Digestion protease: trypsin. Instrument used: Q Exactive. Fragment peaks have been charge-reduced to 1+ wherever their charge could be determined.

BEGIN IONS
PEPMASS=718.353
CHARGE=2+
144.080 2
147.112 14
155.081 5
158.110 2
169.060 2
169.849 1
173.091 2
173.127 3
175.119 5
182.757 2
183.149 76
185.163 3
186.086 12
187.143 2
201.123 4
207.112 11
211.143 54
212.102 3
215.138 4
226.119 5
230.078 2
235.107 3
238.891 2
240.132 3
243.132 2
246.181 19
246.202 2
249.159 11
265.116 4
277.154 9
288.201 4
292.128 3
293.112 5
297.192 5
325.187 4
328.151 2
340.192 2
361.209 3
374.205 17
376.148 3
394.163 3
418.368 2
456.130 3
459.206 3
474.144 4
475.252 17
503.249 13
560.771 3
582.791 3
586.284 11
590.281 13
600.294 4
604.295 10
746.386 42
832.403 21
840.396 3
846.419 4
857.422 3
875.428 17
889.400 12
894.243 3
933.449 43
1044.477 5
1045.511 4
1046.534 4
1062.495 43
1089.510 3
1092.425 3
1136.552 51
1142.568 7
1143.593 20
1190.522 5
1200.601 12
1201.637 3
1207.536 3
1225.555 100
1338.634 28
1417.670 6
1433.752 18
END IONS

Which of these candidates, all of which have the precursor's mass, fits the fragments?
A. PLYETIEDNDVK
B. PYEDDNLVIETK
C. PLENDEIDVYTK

Select A (PLYETIEDNDVK). Compare the matched b and y ions: 16 for A, 3 for B and 5 for C.

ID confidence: firm, 99%
Fragment annotation: {"147.112": "y1+", "183.149": "a2+", "187.143": "TI-CO internal", "211.143": "b2+", "215.138": "TI internal", "230.078": "DN internal", "243.132": "IE internal", "246.181": "y2+", "249.159": "LY-CO internal", "265.116": "YE-CO internal", "277.154": "LY internal", "293.112": "YE internal", "361.209": "y3+", "374.205": "b3+", "376.148": "YET-H2O internal", "394.163": "YET internal", "459.206": "TIED internal", "474.144": "EDND internal", "475.252": "y4+", "503.249": "b4+", "586.284": "b5-H2O+", "590.281": "y5+", "604.295": "b5+", "832.403": "y7+", "846.419": "b7+", "933.449": "y8+", "1044.477": "y9-H2O+", "1062.495": "y9+", "1190.522": "b10+", "1207.536": "y10-H2O+", "1225.555": "y10+", "1338.634": "y11+"}